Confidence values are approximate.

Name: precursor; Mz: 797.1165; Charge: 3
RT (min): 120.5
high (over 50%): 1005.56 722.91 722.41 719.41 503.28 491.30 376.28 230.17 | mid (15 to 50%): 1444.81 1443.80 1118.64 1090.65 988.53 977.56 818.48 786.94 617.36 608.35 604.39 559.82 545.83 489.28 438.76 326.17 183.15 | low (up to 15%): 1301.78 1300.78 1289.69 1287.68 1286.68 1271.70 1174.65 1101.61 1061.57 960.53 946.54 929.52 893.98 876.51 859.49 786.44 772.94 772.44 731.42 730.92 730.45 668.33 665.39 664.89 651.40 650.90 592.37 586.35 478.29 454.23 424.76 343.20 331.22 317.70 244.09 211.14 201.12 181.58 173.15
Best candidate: (+229.16)-TFRIEEIPLDQVDIDK(+229.16)
Conf.: 0.99
Modifications: a TMT 6/10/11-plex tag on the N-terminus and a TMT 6/10/11-plex tag on K16
Chemical formula: C102[13C]8H179N23[15N]2O33
Monoisotopic mass: 2388.3306 Da
Precursor error: -1.2 ppm
Share of listed intensity explained: 85%
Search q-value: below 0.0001
Protein match: Ubiquitin carboxyl-terminal hydrolase 7 (Usp7, Q6A4J8)
Residues: 970-985
Taxon: Mus musculus
Neutral mass: 2388.328 Da
Annotated peaks: 376.28 = y1, 491.30 = y2, 604.39 = y3, 719.41 = y4, 818.48 = y5, 946.54 = y6, 1061.57 = y7, 1174.65 = y8, 1271.70 = y9, 331.22 = b1, 478.29 = b2, 317.70 = b3++, 876.51 = b5, 438.76 = b5++, 1005.56 = b6, 503.28 = b6++, 1118.64 = b7, 559.82 = b7++, 608.35 = b8++, 664.89 = b9++, 1443.80 = b10, 722.41 = b10++, 786.44 = b11++, 929.52 = y6-NH3, 617.36 = b3-NH3, 730.45 = b4-NH3, 859.49 = b5-NH3, 988.53 = b6-NH3, 1101.61 = b7-NH3, 977.56 = a6, 1090.65 = a7, 183.15 = int IP-CO, 211.14 = int IP, 244.09 = int DQ, 326.17 = int PLD, 454.23 = int PLDQ, 668.33 = int PLDQVD, 230.17 = tag ion, 665.39 = b9++ isotope, 722.91 = b10++ isotope, 786.94 = b11++ isotope, 1444.81 = b10 isotope

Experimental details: The biological source of the sample is Mus musculus. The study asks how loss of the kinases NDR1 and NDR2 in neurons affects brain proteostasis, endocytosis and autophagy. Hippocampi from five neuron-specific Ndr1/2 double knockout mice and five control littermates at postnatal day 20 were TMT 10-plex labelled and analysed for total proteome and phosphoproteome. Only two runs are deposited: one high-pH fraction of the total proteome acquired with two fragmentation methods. Sample details: strain: C57BL/6J background; material: hippocampus; time: postnatal day 20; extract: total proteome (phospho-enrichment flow-through), high-pH reversed-phase fraction; tmt mix: 5 control and 5 Ndr1/2 double knockout hippocampi; fraction: high-pH fraction 4. Proteolysis: trypsin. Data were collected with HCD fragmentation on Orbitrap Eclipse.